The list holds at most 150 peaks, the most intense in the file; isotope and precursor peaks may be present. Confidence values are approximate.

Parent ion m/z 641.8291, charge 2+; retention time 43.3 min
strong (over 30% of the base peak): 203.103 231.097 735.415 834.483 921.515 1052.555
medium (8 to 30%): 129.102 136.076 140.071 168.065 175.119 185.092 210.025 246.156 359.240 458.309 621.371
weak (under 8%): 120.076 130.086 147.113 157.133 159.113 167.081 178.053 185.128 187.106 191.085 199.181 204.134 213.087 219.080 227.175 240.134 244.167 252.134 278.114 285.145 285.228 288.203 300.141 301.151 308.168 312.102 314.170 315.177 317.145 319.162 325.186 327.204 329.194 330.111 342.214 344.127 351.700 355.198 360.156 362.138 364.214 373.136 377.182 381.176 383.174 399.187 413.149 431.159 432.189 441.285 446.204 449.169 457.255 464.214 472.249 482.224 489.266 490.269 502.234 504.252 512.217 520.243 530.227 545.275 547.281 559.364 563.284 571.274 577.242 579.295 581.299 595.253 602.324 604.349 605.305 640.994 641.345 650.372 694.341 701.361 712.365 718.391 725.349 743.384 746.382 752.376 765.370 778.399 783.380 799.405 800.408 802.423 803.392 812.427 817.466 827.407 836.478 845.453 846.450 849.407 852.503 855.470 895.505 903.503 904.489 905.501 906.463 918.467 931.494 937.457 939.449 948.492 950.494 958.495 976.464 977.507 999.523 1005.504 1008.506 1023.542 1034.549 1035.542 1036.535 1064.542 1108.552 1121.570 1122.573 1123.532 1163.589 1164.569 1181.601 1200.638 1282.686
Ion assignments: 175.12 (y1 +R); 246.16 (y2 +A); 359.24 (y3 +L); 458.31 (y4 +V); 621.37 (y5 +Y); 735.42 (y6 +N); 834.48 (y7 +V); 921.52 (y8 +S); 1052.56 (y9 +M); 1181.60 (y10 +E); 231.10 (b2 +TE); 362.14 (b3 +M); 449.17 (b4 +S); 342.21 (y3-NH3); 441.29 (y4-NH3); 604.35 (y5-NH3); 718.39 (y6-NH3); 903.50 (y8-H2O); 904.49 (y8-NH3); 1034.55 (y9-H2O); 1163.59 (y10-H2O); 1164.57 (y10-NH3); 213.09 (b2-H2O); 344.13 (b3-H2O); 431.16 (b4-H2O); 530.23 (b5-H2O); 203.10 (a2); 157.13 (int(LA-CO)); 159.11 (int(SV-CO)); 185.13 (int(LA)); 187.11 (int(SV)); 191.09 (int(MS-CO)); 219.08 (int(MS)); 278.11 (int(NY)); 301.15 (int(SVN)); 377.18 (int(VNY)); 432.19 (int(MSVN)); 464.21 (int(SVNY)); 490.27 (int(NYVL)); 136.08 (Y immonium)
Peptide: TEMSVNYVLAR (prob. 0.99)
Modifications: none | Precursor error: +3.8 ppm | Backbone bonds with an ion: 10 of 10 | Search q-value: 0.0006 | Species: Candidatus Methylomirabilis | Neutral mass: 1281.644 Da

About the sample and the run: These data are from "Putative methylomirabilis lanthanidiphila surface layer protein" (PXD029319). This sample is of Candidatus Methylomirabilis lanthanidiphila origin. The study asks what gives Methylomirabilis lanthanidiphila its polygonal cell shape and identifies its surface layer (S-layer) protein. S-layer patches were enriched from an anaerobic methane-oxidizing bioreactor enrichment culture by SDS boiling and ultracentrifugation, then digested in solution and analysed by shotgun proteomics, including a check for glycosylation. Experimental condition: material: enriched S-layer patches from bioreactor enrichment culture; medium: nitrite mineral medium with methane; extract: S-layer enrichment (SDS boiling, ultracentrifugation). Digested with trypsin. These spectra were measured on Q Exactive.